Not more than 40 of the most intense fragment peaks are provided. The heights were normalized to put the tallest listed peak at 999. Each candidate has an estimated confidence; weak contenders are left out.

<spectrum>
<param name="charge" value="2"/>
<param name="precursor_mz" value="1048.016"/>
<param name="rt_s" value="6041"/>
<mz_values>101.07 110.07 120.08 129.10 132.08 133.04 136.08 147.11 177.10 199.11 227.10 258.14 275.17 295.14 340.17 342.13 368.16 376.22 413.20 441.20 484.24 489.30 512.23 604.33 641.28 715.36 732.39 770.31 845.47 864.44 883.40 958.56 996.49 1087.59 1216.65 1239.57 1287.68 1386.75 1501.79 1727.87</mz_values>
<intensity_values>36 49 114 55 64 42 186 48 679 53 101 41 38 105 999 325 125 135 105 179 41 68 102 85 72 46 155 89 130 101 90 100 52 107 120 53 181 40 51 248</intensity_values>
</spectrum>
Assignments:
  147.11 y1
  275.17 y2
  376.22 y3
  489.30 y4
  604.33 y5
  732.39 y6
  845.47 y7
  958.56 y8
  1087.59 y9
  1216.65 y10
  1287.68 y11
  1386.75 y12
  1501.79 y13
  1727.87 y15
  864.44 y15²⁺
  368.16 b2
  129.10 y1-H2O
  258.14 y2-NH3
  715.36 y6-NH3
  177.10 a1
  340.17 a2
  199.11 internal PE-CO
  227.10 internal PE
  342.13 internal PED
  441.20 internal PEDV
  512.23 internal PEDVA
  641.28 internal PEDVAE
  101.07 Q immonium
  120.08 F immonium
  136.08 Y immonium
Likeliest peptide: [+57.0215]-FYPEDVAEELIQDITQK
Conf.: 0.65
Observed mass: 2094.017 Da

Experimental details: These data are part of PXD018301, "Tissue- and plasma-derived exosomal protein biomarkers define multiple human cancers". Species listed for the study: Homo sapiens and Mus musculus. Recorded for this sample: strain: 4T1 (breast cancer cell line); material: exosomes from cell culture supernatant; extract: sequential ultracentrifugation, tryptic digest. Cleavage enzyme: trypsin. Ions fragmented via HCD.